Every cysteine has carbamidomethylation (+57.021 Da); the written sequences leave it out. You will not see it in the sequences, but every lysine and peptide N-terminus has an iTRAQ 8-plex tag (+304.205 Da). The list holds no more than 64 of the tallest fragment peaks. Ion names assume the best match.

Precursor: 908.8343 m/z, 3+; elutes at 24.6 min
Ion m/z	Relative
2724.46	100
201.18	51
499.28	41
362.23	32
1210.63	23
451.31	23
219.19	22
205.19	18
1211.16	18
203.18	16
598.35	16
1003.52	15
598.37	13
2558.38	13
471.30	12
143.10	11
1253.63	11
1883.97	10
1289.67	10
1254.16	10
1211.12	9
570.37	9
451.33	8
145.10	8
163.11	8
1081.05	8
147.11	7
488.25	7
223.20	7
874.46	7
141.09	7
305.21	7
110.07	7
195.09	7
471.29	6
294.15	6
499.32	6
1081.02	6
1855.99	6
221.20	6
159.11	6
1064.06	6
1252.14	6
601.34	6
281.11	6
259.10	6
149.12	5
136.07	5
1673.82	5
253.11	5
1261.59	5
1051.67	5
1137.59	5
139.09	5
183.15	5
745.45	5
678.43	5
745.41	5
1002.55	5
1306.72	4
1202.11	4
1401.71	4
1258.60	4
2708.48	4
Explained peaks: 451.31 y1 | 678.43 y3 | 1064.06 y15^2 | 362.23 b1 | 499.28 b2 | 598.37 b3 | 874.46 b5 | 1003.52 b6 | 1673.82 b12 | 1883.97 b14 | 1081.05 b16^2 | 1137.59 b17^2 | 1401.71 b9-NH3 | 471.30 a2 | 570.37 a3 | 2724.46 precursor | 110.07 immonium H | 136.07 immonium Y | 305.21 whole tag
Interpretation: GHVFEEMQRPGTPLYNIK
Chance of being right: 99%
PTMs: only the fixed ones
Theoretical neutral mass: 2723.4679 Da
Backbone bonds with an ion: 10 of 17
Precursor neutral mass: 2723.481 Da

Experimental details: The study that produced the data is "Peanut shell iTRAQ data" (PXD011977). The sample originates from Arachis hypogaea. Sample details: run type: fraction series; material: shell; extract: high-pH reversed-phase peptide fraction; itraq channels: mixed treatment conditions. Enzyme: trypsin. Instrument used: TripleTOF 5600.